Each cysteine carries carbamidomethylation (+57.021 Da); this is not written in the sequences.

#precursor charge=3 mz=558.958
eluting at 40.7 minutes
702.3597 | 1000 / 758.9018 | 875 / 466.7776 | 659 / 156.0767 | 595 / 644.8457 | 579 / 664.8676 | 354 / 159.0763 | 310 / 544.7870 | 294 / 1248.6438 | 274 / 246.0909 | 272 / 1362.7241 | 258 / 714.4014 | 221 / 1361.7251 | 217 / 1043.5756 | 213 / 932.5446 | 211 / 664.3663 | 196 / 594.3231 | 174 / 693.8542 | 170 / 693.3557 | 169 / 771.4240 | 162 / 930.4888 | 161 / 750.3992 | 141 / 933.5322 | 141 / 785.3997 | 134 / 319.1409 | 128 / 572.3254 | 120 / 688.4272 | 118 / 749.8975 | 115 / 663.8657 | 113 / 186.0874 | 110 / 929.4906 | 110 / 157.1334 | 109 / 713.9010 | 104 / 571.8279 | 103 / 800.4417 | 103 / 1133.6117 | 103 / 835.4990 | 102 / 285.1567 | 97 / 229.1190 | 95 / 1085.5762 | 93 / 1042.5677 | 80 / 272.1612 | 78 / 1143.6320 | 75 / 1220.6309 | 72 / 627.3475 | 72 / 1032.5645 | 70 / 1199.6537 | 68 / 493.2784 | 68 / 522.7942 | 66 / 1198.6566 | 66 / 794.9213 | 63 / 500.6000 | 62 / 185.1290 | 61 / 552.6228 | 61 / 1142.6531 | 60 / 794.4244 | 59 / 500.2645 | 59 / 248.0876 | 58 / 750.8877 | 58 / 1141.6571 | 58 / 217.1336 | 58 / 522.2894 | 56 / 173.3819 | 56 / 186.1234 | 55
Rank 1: SALDTVFRPLANAYH - 99%
Share of listed intensity explained: 48% | Protein: Cell shape-determining protein MreC (mreC, A0A0D8FXX3) | Residues: 50-64 | Species: Ferrimicrobium acidiphilum | Peptide ends: one end was not made by the enzyme | Order not fixed by the main ion series: F7-R8, P9-A13
Explained peaks:
156.08,y1
157.13,internal AL-CO
159.08,b2
185.13,internal AL
186.09,internal AN
229.12,internal LD
272.16,b3
319.14,y2
544.79,y9++
594.32,y10++
644.85,y11++
693.36,y12-H2O++
693.85,y12-H2O++ 13C
702.36,y12++
749.90,y13-H2O++
750.40,y13-H2O++ 13C
758.90,y13++
785.40,y7
794.42,y14++
794.92,y14++ 13C

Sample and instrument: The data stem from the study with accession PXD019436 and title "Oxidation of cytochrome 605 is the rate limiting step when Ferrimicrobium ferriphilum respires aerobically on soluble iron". Biological source: Ferrimicrobium acidiphilum DSM 19497. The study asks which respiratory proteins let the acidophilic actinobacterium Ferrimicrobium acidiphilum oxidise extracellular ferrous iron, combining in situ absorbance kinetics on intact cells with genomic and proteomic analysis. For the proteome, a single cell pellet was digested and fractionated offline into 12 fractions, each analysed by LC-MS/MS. Cells lysed in 1% SDS with sonication, reduced with TCEP, alkylated with iodoacetamide, chloroform-methanol precipitated, trypsin digested, SepPak cleaned, basic reverse phase fractionated into 12 fractions; nano C18 LC on Orbitrap Fusion, DDA HCD. The sample: strain: DSM 19497; material: cells. The protein sample was treated with trypsin for digestion. Mass spectrometer: Orbitrap Fusion. Fragmentation method: HCD.